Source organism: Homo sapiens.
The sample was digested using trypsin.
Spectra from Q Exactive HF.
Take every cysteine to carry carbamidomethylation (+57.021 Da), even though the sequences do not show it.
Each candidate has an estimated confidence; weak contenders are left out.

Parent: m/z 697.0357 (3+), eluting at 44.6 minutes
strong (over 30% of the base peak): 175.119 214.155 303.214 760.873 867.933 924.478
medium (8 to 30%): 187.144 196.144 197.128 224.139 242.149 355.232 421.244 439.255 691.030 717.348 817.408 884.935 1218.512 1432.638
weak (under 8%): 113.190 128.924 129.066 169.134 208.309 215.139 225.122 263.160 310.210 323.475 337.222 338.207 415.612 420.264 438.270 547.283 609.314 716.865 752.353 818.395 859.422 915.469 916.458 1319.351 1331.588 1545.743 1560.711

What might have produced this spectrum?
QLLTLSSELSQARDEN(deam)KR
Reliability: 99%
Close rivals: none

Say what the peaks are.
y1 at 175.12; y2 at 303.21; y4 at 547.28; y10++ at 609.31; y12++ at 717.35; y13++ at 760.87; y14++ at 817.41; y15++ at 867.93; y16++ at 924.48; b2 at 242.15; b3 at 355.23; y13-NH3++ at 752.35; y15-NH3++ at 859.42; y16-H2O++ at 915.47; b2-H2O at 224.14; b2-NH3 at 225.12; b3-H2O at 337.22; b3-NH3 at 338.21; b4-H2O at 438.27; b4-NH3 at 439.26; b16-H2O++ at 884.94; a2 at 214.16; parent-H2O+++ at 691.03; internal LT-CO at 187.14; internal LT-H2O at 197.13; internal LT at 215.14

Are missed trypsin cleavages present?
Yes, 2: after R13 and K17.

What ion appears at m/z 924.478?
The signal at m/z 924.478 is annotated y16++: the last 16 residues (LTLSSELSQARDENKR), charge 2+.

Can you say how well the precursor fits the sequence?
The expected m/z is 697.0343, making the error +2.0 ppm.

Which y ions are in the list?
y1, y2, y4, y10, y12, y13, y14, y15 and y16.